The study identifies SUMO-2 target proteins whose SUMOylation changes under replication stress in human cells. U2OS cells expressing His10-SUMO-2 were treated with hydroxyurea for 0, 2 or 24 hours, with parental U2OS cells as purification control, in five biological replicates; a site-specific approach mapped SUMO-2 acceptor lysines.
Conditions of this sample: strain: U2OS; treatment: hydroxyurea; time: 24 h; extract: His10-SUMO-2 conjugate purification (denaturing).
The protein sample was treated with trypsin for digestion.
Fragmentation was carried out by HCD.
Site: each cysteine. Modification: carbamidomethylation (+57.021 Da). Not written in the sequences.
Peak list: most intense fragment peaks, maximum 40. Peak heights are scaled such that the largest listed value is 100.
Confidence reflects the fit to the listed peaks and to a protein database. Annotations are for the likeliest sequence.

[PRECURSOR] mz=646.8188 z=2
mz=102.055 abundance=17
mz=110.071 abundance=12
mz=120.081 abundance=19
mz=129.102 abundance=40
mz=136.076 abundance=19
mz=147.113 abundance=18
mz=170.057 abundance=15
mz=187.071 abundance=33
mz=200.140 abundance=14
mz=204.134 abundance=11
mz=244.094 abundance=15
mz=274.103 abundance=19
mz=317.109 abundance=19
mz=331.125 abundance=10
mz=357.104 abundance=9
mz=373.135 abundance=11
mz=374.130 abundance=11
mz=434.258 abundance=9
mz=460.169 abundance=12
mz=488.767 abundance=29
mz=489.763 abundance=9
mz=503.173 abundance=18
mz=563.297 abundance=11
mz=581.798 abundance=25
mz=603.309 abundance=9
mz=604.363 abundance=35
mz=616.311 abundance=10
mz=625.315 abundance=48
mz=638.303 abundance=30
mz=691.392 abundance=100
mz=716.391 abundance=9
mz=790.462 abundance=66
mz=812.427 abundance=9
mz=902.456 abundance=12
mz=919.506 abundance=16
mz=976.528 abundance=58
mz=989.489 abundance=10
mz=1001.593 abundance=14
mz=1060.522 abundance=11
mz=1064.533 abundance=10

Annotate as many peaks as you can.
y(1)	147.11
y(3)	434.26
y(5)	604.36
y(6)	691.39
y(7)	790.46
y(8)	919.51
y(9)	976.53
y(9)++	488.77
y(11)++	581.80
b(3)	317.11
b(4)	374.13
b(5)	503.17
y(1)-H2O	129.10
b(2)-H2O	170.06
p-NH3++	638.30
internal GE	187.07
internal GEG	244.09
internal GEGE	373.14
imm E	102.06

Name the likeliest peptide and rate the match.
(+43.01)-SGEGEVSGLMRK, 0.99